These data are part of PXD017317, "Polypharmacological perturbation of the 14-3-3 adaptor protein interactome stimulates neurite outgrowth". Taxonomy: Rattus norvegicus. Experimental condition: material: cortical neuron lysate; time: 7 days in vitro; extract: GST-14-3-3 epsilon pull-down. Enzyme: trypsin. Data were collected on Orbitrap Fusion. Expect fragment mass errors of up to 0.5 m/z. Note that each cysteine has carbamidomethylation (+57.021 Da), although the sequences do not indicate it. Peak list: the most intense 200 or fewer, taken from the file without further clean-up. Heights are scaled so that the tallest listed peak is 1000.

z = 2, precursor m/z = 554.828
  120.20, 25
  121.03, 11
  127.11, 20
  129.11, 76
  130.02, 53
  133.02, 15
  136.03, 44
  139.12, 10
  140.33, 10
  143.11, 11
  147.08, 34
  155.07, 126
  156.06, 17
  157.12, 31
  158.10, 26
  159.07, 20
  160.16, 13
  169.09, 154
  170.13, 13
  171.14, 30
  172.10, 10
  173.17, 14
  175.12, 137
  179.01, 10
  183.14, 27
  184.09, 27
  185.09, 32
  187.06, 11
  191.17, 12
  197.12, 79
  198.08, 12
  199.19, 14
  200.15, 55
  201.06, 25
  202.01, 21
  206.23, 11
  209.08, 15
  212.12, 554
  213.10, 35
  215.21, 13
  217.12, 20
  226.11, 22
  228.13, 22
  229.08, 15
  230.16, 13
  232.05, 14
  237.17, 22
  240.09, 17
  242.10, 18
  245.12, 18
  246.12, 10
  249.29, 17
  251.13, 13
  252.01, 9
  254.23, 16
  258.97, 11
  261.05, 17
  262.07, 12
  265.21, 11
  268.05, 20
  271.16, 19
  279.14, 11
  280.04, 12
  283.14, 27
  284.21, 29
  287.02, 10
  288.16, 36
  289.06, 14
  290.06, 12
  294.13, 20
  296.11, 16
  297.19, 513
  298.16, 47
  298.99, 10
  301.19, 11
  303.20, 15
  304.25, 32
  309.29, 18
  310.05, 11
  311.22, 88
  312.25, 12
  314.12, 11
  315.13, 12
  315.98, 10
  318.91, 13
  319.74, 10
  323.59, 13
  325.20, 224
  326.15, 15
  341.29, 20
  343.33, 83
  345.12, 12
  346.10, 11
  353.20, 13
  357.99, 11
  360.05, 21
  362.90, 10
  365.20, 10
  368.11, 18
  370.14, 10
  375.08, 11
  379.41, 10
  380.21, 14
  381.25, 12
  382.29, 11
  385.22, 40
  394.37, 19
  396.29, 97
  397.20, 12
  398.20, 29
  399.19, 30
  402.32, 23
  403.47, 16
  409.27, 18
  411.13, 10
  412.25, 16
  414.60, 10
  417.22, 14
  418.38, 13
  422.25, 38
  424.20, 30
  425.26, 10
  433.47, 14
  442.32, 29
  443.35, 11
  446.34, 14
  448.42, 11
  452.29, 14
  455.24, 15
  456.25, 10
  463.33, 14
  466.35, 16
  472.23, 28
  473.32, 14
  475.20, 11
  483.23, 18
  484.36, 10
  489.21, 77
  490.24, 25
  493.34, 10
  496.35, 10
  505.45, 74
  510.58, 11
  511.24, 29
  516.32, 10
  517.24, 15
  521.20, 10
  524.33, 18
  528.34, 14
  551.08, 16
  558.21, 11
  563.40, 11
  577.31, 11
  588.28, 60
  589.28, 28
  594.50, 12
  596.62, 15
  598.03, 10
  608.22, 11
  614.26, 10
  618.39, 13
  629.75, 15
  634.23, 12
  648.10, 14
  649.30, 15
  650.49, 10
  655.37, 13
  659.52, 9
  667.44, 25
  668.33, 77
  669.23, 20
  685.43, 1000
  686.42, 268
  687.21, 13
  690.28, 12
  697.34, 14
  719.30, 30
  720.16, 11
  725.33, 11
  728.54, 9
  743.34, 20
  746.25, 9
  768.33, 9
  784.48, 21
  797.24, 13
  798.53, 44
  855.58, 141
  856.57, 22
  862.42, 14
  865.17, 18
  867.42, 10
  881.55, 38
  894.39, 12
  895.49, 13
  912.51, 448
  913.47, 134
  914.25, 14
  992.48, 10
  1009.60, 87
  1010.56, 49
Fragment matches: y(1)+ +R at 175.12, y(2)+ +L at 288.16, y(3)+ +N at 402.32, y(4)+ +S at 489.21, y(5)+ +V at 588.28, y(6)+ +P at 685.43, y(6)++ at 343.33, y(7)+ +L at 798.53, y(8)+ +G at 855.58, y(9)+ +G at 912.51, y(10)+ +P at 1009.60, b(2)+ +VP at 197.12, b(4)+ +GG at 311.22, b(5)+ +L at 424.20, y(1)-H2O+ at 157.12, y(3)-NH3+ at 385.22, y(4)-NH3+ at 472.23, y(6)-H2O+ at 667.44, y(6)-NH3+ at 668.33, a(2)+ at 169.09, a(3)+ at 226.11, a(4)+ at 283.14, a(5)+ at 396.29, b(5)+ M+1 at 425.26, y(4)+ M+1 at 490.24, y(5)+ M+1 at 589.28, y(6)-NH3+ M+1 at 669.23, y(6)+ M+1 at 686.42, y(8)+ M+1 at 856.57, y(9)+ M+1 at 913.47, y(10)+ M+1 at 1010.56
Rank 1: VPGGLPVSNLR - 0.99
PTMs: none
Theoretical neutral mass: 1107.6400 Da
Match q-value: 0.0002
Measured neutral mass: 1107.641 Da
Order taken from the database: none